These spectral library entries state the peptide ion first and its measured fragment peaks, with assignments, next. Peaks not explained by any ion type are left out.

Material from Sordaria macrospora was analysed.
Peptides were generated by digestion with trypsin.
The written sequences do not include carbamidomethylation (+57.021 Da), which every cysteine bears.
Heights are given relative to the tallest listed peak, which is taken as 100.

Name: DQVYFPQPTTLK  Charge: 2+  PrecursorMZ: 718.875
101.071 2 (imm Q)
120.081 3 (imm F)
129.102 1 (y1-H2O)
130.087 1 (y1-NH3)
136.076 4 (imm Y)
147.112 3 (y1)
216.098 5 (a2)
226.082 7 (b2-H2O)
226.119 8 (internal-PQ)
227.066 11 (b2-NH3)
235.144 4 (internal-VY-CO)
244.093 100 (b2)
260.196 2 (y2)
263.138 5 (internal-VY)
282.142 1 (internal-PTT-H2O)
300.154 2 (internal-PTT)
315.166 1 (a3)
325.150 3 (b3-H2O)
326.133 4 (b3-NH3)
343.161 34 (b3)
361.243 2 (y3)
373.187 1 (internal-FPQ)
413.239 2 (internal-PTTL)
424.217 2 (internal-PQPT)
478.232 1 (a4)
489.197 1 (b4-NH3)
506.226 5 (b4)
541.331 3 (y5-H2O)
559.346 42 (y5)
638.347 4 (internal-PQPTTL)
670.376 3 (y6-NH3)
766.443 2 (y7-H2O)
784.458 64 (y7)
913.506 1 (y8-H2O)
931.523 39 (y8)
1094.588 36 (y9)
1193.655 15 (y10)
Confidence: 0.99

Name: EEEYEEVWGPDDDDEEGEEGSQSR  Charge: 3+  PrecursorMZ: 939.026
213.086 6 (internal-PD)
241.081 14 (b2-H2O)
259.093 19 (b2)
262.151 15 (y2)
270.108 7 (internal-GPD)
293.113 15 (internal-EY)
328.113 8 (internal-PDD)
358.162 5 (internal-EEV)
370.124 11 (b3-H2O)
385.134 9 (internal-GPDD)
388.134 13 (b3)
390.209 9 (y3)
404.146 8 (internal-EEY-H2O)
422.155 18 (internal-EEY)
443.140 10 (internal-PDDD)
477.242 12 (y4)
521.225 4 (internal-YEEV)
533.187 11 (b4-H2O)
534.263 56 (y5)
551.199 12 (b4)
558.166 11 (internal-PDDDD)
645.297 6 (y6-H2O)
662.229 8 (b5-H2O)
663.308 48 (y6)
680.242 10 (b5)
791.270 6 (b6-H2O)
792.351 19 (y7)
809.279 16 (b6)
831.357 6 (y8-H2O)
849.369 100 (y8)
908.351 18 (b7)
960.403 10 (y9-H2O)
978.410 50 (y9)
1076.419 5 (b8-H2O)
1089.443 10 (y10-H2O)
1094.427 7 (b8)
1107.448 30 (y10)
1151.462 7 (b9)
1222.481 26 (y11)
1337.497 12 (y12)
1452.533 15 (y13)
1567.579 8 (y14)
1664.620 45 (y15)
1703.621 15 (y16-H2O)
1721.650 65 (y16)
1889.695 7 (y17-H2O)
1907.705 46 (y17)
Confidence: 0.99